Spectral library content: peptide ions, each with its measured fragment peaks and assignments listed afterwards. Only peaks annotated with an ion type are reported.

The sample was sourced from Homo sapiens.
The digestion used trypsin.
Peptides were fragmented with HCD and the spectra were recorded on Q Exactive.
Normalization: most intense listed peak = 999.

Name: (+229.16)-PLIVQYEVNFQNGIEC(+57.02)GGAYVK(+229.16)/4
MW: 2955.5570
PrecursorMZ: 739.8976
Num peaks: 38
120.08 226 imm. F
136.08 677 imm. Y
172.07 50 internal NG
214.12 48 internal VN
218.06 47 internal C(+57.02)G
228.13 96 internal VQ
230.17 313 whole tag
234.12 50 internal NF-CO
243.11 39 internal QN
262.12 59 internal NF
275.08 112 internal C(+57.02)GG
276.13 67 internal FQ
285.16 54 internal NGI
292.13 47 internal QY
293.11 121 internal YE
376.28 999 y1
390.18 50 internal NFQ
412.31 85 a2
421.17 42 internal QYE
440.31 299 b2
475.34 750 y2
525.40 130 a3
553.39 805 b3
638.41 459 y3
652.46 498 b4
709.45 78 y4
752.52 51 a5
766.47 109 y5
780.52 789 b5
823.49 165 y6
943.58 199 b6
983.52 137 y7
1044.63 59 a7
1072.62 330 b7
1112.56 120 y8
1171.70 154 b8
1285.74 92 b9
1432.81 39 b10
How sure: firm

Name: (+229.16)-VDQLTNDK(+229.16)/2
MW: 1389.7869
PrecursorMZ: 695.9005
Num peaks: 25
230.17 999 whole tag
244.09 34 internal DQ
301.24 205 a1
329.24 217 b1
376.28 660 y1
444.27 653 b2
491.30 86 y2
544.33 77 a3
572.32 248 b3
605.35 143 y3
657.41 88 a4
685.41 146 b4
686.89 26 p-H2O 2+
687.39 42 p-NH3 2+
706.39 249 y4
758.46 38 a5
786.46 33 b5
819.48 92 y5
872.50 27 a6
900.49 42 b6
929.52 41 y6-H2O
930.51 38 y6-NH3
947.53 150 y6
1015.52 236 b7
1062.56 127 y7
How sure: firm

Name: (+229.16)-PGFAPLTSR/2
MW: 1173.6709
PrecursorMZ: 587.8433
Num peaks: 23
120.08 35 imm. F
158.09 127 y1-NH3
175.12 378 y1
230.17 999 whole tag
245.12 34 y2-NH3
262.15 70 y2
294.18 33 internal PLT-H2O
312.19 38 internal PLT
346.17 41 y3-NH3
363.20 33 y3
384.24 85 b2
416.23 103 y8-NH3 2+
503.32 91 a3
531.31 334 b3
556.31 137 y5-NH3
573.34 150 y5
574.35 41 a4
578.84 121 p-H2O 2+
602.35 624 b4
644.37 104 y6
784.49 33 a6
812.49 202 b6
848.46 147 y8
How sure: firm

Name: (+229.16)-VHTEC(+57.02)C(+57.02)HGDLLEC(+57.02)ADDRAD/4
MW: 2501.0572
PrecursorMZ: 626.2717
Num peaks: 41
133.04 88 imm. C(cam)
230.17 85 whole tag
233.65 60 b2 2+
275.17 22 b3-H2O 2+
301.24 52 a1
310.11 71 internal HGD
329.24 115 b1
339.69 25 b4-H2O 2+
343.17 21 y3-H2O
344.16 28 y3-NH3
348.70 26 b4 2+
361.18 182 y3
387.16 23 internal DDR
404.18 36 b8 3+
428.71 31 b5 2+
442.52 432 b9 3+
458.20 42 y4-H2O
466.30 113 b2
470.15 26 internal C(+57.02)HGD
476.21 380 y4
508.73 27 b6 2+
577.26 88 b7 2+
591.24 225 y5
605.77 64 b8 2+
654.28 77 b9-H2O 2+
662.27 205 y6
663.28 999 b9 2+
696.39 61 b4
719.82 184 b10 2+
776.36 40 b11 2+
805.28 33 y7-NH3
822.31 192 y7
828.42 31 a5
840.89 20 b12 2+
841.39 25 b12 2+ 13C
856.42 44 b5
933.34 67 y8-H2O
951.35 104 y8
988.45 39 a6
1016.45 86 b6
1064.43 21 y9
How sure: firm